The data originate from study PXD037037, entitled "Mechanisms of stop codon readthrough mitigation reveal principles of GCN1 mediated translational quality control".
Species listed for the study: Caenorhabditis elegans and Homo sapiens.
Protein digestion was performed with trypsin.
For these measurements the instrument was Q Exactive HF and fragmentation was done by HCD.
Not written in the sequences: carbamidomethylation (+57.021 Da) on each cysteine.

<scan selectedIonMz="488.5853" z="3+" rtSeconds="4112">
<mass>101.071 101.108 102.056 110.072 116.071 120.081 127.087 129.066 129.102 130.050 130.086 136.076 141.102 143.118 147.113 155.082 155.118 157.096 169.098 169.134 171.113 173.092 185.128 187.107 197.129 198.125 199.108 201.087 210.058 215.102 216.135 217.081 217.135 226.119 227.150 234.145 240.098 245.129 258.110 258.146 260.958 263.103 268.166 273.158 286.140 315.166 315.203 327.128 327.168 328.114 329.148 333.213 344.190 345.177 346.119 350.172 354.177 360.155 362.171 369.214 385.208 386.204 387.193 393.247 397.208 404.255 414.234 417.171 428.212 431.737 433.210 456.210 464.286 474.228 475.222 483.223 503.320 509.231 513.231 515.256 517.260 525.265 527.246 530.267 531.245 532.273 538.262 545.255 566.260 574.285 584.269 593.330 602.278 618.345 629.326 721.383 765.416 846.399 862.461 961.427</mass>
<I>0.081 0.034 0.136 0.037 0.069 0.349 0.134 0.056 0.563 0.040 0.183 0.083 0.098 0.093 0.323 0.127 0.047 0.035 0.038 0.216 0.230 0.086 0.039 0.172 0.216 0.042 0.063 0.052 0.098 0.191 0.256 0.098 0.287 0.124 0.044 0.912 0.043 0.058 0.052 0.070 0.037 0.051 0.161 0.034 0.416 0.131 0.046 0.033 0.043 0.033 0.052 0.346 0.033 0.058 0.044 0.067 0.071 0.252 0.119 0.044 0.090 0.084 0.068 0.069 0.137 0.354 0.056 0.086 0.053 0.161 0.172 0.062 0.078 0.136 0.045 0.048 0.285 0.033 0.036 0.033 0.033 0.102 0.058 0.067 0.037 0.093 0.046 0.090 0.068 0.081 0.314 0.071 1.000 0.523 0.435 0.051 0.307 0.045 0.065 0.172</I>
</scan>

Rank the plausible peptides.
* KSEEAGPFDVAVSK [secure, 99%]

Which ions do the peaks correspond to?
101.071 int(AG-CO) | 101.108 a1 | 102.056 Imm-E | 120.081 Imm-F | 127.087 int(GP-CO) | 129.066 int(AG) | 129.102 y1-H2O | 130.086 y1-NH3 | 143.118 int(VA-CO) | 147.113 y1 | 155.082 int(GP) | 169.098 int(VS-H2O) | 171.113 int(VA) | 173.092 b3++ | 187.107 int(VS) | 198.125 b2-H2O | 199.108 b2-NH3 | 201.087 int(EA) | 215.102 int(DV) | 216.135 b2 | 217.081 int(SE) | 217.135 int(PF-CO) | 226.119 int(AGP) | 234.145 y2 | 240.098 int(EAG-H2O) | 245.129 int(PF) | 258.110 int(EAG) | 258.146 int(AVS) | 263.103 int(FD) | 286.140 int(DVA) | 315.203 y3-H2O | 327.168 b3-H2O | 333.213 y3 | 345.177 b3 | 350.172 b7++ | 360.155 int(PFD) | 362.171 int(FDV) | 385.208 int(DVAV) | 404.255 y4 | 431.737 y8++ | 433.210 int(FDVA) | 456.210 b4-H2O | 503.320 y5 | 517.260 a5 | 527.246 b5-H2O | 545.255 b5 | 574.285 a6 | 584.269 b6-H2O | 602.278 b6 | 618.345 y6 | 629.326 int(PFDVAV) | 765.416 y7 | 846.399 b8 | 862.461 y8 | 961.427 b9

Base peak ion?
The signal at m/z 602.278 is annotated b6: the first 6 residues (KSEEAG), charge 1+.